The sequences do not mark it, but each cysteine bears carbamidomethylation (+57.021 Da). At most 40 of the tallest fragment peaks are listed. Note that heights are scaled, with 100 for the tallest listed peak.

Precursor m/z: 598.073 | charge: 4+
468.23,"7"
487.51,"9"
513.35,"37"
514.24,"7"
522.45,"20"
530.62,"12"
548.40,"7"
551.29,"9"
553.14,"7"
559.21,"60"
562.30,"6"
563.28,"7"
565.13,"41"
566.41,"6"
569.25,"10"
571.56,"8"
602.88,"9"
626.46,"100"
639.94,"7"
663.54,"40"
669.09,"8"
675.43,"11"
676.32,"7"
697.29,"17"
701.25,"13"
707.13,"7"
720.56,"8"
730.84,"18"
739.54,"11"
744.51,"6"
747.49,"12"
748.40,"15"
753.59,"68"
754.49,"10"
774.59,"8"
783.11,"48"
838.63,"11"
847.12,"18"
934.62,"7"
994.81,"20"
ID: KAAME(-h2o)ALQSQALHATSQQPLRK
Reliability: 80%
Could also be: none in contention
Observed mass: 2388.263 Da
Ions assigned: 626.46: y17(3+) or b18(3+); 783.11: y14(2+); 565.13: y15(3+); 663.54: y18(3+); 513.35: y4; 522.45: y14(3+); 994.81: y18(2+); 847.12: y15(2+); 697.29: b7; 739.54: y13(2+); 675.43: y12(2+); 602.88: y16(3+); 514.24: y4 13C; 639.94: y11(2+); 566.41: b6-H2O

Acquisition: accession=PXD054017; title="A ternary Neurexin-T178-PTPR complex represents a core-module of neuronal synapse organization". The study covers Mus musculus and Rattus norvegicus. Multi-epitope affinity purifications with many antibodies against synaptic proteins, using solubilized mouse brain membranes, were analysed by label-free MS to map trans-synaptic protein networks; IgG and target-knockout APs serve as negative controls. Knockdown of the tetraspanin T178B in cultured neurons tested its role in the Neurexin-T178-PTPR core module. Conditions of this sample: material: brain membrane fraction; treatment: affinity purification with anti-TAFA2; method: Orbitrap Elite, CID top10. The protein sample was treated with trypsin for digestion. The fragmentation method was CID. Expect fragment mass errors of up to 0.5 m/z.